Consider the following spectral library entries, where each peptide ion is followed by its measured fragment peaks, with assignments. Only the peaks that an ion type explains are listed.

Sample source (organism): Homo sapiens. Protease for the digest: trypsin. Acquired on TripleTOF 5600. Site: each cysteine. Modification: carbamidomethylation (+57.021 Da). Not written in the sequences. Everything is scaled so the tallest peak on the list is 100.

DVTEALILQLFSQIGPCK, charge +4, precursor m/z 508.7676
	[86.093, 55] "immonium L/I"
	[187.104, 62] "a2"
	[215.100, 15] "b2"
	[242.146, 20] "internal LQ"
	[302.132, 27] "internal TEA"
	[307.136, 14] "y2"
	[404.192, 61] "y3"
	[415.212, 20] "internal TEAL"
	[445.186, 15] "b4"
	[461.217, 100] "y4"
	[468.728, 12] "y8++"
	[516.217, 38] "b5"
	[574.297, 59] "y5"
	[580.301, 14] "y10-H2O++"
	[629.318, 56] "b6"
	[702.341, 14] "y6"
	[742.395, 17] "b7"
	[789.385, 40] "y7"
	[919.427, 12] "y8-NH3"
	[936.451, 29] "y8"
	[1049.536, 38] "y9"
Posterior probability: 99%

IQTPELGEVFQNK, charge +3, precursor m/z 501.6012
	[86.098, 100] "immonium L/I"
	[120.080, 21] "immonium F"
	[129.102, 20] "y1-H2O"
	[261.156, 35] "y2"
	[536.286, 83] "y4"
	[569.294, 55] "b5"
	[635.353, 38] "y5"
	[764.398, 20] "y6"
	[821.412, 35] "y7"
	[868.445, 31] "b8"
Posterior probability: 98%

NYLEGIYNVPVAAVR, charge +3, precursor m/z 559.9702
	[86.097, 4] "immonium L/I"
	[136.078, 6] "immonium Y"
	[175.121, 3] "y1"
	[197.129, 4] "internal VP"
	[250.119, 11] "a2"
	[257.161, 4] "y2-NH3"
	[278.120, 11] "b2"
	[306.699, 14] "y6++"
	[339.207, 4] "internal PVAA"
	[391.202, 9] "b3"
	[416.269, 16] "y4"
	[515.342, 4] "y5"
	[577.272, 7] "b5"
	[612.386, 100] "y6"
	[690.347, 14] "b6"
	[711.462, 4] "y7"
	[825.509, 6] "y8"
	[950.455, 4] "b8-NH3"
	[967.466, 3] "b8"
	[988.575, 4] "y9"
Posterior probability: 99%